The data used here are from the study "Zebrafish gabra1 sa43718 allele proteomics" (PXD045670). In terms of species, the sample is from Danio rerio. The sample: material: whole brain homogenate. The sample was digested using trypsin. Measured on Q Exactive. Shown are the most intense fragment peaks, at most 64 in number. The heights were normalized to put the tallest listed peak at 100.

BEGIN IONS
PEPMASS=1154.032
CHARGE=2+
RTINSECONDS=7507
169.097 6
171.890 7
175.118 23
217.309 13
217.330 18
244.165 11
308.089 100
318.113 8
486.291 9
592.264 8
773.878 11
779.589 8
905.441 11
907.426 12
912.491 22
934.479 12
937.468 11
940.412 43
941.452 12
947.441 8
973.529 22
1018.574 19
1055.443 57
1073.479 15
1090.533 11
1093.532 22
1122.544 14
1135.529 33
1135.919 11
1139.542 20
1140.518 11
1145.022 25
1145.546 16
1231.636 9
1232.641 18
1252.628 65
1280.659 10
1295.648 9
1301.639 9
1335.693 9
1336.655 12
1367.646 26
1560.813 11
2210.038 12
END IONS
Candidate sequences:
  AYTGREFDDLPHSEQSEAVR | 0.90
Modifications: none
Molecular formula: C98H147N29O36
Intensity explained: 33%
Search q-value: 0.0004
Source protein: Calcium-transporting ATPase (atp2a1l, A0A2R8RK22)
Species: Danio rerio
Observed mass: 2306.049 Da
Residues the ladder does not order: A1-D8, P11-H12, S13-V19
Interpreted peaks: 1252.628 -> y11, 1055.443 -> b9, 940.412 -> b8, 1367.646 -> y12, 1145.022 -> precursor-H2O^2, 175.118 -> y1, 1139.542 -> y10, 905.441 -> y8